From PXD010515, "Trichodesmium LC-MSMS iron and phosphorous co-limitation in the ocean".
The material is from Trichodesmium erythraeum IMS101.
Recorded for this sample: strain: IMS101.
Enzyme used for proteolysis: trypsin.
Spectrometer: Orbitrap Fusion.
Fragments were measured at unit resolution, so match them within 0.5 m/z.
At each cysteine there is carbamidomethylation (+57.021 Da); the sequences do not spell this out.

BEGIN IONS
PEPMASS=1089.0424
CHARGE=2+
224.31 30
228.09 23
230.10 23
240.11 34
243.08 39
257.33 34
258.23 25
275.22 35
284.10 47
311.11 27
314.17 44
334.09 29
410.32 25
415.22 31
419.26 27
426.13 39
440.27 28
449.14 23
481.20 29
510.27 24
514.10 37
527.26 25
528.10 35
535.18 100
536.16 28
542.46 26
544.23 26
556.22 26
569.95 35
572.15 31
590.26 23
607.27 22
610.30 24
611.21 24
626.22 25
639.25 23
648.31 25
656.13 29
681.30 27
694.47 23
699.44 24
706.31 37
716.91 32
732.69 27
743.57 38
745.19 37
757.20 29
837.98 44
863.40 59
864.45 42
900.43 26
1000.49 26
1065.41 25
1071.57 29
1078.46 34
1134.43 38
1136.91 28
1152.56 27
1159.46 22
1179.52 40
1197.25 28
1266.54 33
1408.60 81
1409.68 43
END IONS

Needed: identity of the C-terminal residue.
The residue is lysine (K).

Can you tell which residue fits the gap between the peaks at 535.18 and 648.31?
Delta = 113.13; match: leucine or isoleucine (L/I) (residue mass 113.08).

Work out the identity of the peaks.
275.22: y2
284.10: b3
535.18: y4
536.16: y4 isotope
590.26: y10^2
639.25: b6-NH3
648.31: y5
656.13: b6
863.40: y7
864.45: y7 isotope
1078.46: y9
1179.52: y10
1408.60: y12
1409.68: y12 isotope

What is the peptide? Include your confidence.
{"VALEENLTQTSQTNIEMQK": "99%"}